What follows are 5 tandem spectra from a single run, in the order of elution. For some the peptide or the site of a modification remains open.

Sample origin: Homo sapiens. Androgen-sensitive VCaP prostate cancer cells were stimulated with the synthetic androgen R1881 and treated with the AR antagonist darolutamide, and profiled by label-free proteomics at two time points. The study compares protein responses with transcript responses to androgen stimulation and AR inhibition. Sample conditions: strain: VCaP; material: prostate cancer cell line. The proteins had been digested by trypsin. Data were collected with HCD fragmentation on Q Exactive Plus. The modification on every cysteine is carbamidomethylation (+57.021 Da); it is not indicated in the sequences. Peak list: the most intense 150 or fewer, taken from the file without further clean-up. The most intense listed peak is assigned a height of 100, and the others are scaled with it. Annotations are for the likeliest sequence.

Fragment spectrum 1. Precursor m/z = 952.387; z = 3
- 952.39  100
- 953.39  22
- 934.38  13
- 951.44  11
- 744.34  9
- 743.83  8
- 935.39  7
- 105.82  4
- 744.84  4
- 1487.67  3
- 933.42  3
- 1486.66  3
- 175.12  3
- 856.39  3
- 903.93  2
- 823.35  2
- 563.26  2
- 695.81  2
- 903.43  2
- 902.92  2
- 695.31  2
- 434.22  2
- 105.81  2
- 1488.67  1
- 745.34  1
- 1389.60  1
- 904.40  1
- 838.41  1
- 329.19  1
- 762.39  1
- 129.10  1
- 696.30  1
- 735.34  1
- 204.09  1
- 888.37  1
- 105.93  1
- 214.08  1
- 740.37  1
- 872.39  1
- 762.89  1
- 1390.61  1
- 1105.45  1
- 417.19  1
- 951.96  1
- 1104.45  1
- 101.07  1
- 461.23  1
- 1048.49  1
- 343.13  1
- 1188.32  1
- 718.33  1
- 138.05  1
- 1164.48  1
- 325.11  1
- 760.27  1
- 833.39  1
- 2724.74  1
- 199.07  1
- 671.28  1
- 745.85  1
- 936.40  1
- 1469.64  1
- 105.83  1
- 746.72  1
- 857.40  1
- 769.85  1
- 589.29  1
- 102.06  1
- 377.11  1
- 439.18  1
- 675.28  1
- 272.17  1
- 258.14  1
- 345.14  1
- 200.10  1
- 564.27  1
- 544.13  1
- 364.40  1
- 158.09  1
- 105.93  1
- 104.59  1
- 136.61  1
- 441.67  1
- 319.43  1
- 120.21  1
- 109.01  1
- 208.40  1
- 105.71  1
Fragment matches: -
Best match: unassigned
Measured neutral mass: 2854.139 Da

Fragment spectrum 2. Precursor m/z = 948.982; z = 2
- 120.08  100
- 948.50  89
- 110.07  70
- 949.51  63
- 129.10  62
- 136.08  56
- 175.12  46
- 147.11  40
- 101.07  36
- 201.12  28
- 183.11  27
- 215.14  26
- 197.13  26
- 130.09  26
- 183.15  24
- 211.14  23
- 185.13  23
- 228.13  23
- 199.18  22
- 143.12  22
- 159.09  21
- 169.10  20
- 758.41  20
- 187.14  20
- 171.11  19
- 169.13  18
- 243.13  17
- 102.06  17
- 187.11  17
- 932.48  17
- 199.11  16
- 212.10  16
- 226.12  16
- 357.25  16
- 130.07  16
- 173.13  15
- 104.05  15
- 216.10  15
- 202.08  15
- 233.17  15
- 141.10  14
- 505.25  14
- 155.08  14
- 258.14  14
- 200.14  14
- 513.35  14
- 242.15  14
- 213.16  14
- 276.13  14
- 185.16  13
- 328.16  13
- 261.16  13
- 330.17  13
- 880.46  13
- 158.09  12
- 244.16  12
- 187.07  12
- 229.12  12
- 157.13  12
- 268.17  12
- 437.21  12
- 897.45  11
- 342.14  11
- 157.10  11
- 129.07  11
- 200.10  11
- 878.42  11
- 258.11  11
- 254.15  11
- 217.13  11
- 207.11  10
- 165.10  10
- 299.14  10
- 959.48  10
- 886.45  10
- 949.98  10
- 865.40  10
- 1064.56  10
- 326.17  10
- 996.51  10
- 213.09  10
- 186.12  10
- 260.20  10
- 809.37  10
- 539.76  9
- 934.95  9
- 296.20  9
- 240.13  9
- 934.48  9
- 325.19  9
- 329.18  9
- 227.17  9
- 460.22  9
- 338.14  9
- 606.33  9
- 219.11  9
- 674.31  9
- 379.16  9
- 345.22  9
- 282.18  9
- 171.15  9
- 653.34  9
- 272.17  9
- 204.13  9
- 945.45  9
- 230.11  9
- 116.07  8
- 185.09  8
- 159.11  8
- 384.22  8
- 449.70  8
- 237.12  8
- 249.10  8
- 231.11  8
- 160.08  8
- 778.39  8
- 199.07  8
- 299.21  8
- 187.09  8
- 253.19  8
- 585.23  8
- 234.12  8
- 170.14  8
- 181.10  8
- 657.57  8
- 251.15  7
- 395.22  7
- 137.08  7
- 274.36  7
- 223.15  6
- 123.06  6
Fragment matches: -
Best match: unknown
Measured neutral mass: 1895.949 Da

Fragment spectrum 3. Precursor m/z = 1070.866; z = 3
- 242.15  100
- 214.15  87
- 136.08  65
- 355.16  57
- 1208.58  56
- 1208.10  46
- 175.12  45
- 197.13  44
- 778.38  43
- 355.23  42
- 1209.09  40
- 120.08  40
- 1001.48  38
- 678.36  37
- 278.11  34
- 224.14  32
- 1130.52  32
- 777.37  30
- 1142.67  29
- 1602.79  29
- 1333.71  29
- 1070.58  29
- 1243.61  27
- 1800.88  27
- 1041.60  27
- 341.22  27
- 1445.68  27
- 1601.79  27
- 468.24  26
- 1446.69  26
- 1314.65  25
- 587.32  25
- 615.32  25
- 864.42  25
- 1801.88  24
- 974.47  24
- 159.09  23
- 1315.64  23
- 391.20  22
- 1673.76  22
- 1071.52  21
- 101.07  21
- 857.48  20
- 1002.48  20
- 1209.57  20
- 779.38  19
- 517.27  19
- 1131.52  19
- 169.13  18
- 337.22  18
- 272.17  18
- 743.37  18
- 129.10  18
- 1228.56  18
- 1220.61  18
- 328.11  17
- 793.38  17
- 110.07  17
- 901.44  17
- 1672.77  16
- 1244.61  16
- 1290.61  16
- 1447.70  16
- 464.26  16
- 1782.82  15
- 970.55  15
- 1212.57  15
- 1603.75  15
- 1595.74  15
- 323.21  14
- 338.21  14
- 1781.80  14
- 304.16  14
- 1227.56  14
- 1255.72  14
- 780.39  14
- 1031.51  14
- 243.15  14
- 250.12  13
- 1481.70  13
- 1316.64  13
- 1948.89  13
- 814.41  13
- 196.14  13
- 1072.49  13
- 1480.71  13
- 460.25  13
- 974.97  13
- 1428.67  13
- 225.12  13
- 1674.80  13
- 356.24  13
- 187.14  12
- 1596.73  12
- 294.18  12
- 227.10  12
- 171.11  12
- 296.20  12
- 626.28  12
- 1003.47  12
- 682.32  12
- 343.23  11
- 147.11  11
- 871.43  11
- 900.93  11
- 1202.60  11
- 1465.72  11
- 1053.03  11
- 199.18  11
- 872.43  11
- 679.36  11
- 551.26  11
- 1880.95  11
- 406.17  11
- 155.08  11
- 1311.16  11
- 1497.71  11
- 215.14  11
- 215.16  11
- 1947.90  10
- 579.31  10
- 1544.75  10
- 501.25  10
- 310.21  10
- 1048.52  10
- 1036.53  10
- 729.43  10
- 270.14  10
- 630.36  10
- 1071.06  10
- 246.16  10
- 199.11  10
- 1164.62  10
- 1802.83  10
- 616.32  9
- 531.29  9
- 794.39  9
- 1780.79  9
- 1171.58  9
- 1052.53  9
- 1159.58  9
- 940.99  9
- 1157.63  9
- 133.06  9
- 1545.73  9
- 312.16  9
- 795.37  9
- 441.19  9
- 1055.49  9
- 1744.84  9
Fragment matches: -
Best match: none found
Measured neutral mass: 3209.576 Da

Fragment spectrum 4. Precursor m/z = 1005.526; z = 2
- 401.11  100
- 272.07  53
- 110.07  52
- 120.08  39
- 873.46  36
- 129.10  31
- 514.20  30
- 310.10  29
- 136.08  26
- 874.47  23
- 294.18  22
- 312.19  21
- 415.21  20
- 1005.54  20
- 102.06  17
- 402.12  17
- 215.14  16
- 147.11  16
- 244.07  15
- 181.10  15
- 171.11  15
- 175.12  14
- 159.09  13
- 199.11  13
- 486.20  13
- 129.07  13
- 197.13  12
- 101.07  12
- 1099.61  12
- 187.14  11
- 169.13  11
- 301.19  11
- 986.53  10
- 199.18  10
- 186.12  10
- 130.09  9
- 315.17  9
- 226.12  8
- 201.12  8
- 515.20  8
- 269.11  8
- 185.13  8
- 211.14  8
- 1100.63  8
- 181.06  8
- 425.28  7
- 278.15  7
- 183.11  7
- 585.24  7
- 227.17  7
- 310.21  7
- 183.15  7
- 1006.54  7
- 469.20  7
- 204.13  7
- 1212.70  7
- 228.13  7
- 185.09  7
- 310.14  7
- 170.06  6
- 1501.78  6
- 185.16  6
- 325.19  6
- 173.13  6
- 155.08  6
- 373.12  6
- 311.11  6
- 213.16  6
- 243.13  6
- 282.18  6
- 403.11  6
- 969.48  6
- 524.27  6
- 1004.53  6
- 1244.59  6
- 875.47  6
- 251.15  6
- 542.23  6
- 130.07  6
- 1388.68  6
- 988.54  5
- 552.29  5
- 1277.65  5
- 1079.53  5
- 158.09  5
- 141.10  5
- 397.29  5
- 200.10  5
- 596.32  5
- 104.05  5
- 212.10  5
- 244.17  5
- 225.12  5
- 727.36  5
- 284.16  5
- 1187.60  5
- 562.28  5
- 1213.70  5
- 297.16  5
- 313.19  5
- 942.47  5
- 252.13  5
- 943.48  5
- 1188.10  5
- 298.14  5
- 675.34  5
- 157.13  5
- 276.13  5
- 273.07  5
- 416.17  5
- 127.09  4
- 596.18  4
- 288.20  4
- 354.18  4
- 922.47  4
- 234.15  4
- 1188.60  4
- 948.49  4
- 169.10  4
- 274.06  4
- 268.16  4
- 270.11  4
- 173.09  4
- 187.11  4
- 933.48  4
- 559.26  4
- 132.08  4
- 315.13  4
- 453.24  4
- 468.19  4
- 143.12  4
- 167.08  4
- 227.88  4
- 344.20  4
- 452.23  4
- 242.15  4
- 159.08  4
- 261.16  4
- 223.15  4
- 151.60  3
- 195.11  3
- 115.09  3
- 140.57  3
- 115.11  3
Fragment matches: -
Best match: no peptide assigned
Measured neutral mass: 2009.037 Da

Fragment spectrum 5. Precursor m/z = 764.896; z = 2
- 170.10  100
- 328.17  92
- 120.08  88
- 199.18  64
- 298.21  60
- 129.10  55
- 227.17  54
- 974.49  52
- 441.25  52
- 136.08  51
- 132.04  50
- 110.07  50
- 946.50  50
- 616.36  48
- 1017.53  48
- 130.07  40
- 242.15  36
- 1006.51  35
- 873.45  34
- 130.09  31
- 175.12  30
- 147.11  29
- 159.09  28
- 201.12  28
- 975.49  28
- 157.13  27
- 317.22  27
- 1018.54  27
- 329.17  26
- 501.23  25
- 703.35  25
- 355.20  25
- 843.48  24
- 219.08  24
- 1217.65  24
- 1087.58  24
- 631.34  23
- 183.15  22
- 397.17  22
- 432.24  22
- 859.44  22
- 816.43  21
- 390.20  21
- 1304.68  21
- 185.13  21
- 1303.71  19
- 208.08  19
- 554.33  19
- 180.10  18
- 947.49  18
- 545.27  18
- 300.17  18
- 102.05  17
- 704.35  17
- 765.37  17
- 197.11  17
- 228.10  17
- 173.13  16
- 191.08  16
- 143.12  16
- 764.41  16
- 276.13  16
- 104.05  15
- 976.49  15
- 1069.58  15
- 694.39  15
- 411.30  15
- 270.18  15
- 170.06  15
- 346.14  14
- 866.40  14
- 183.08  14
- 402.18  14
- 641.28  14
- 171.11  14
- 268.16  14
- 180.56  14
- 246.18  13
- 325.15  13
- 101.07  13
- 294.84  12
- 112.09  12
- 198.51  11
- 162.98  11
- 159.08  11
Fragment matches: -
Best match: no confident match
Measured neutral mass: 1527.777 Da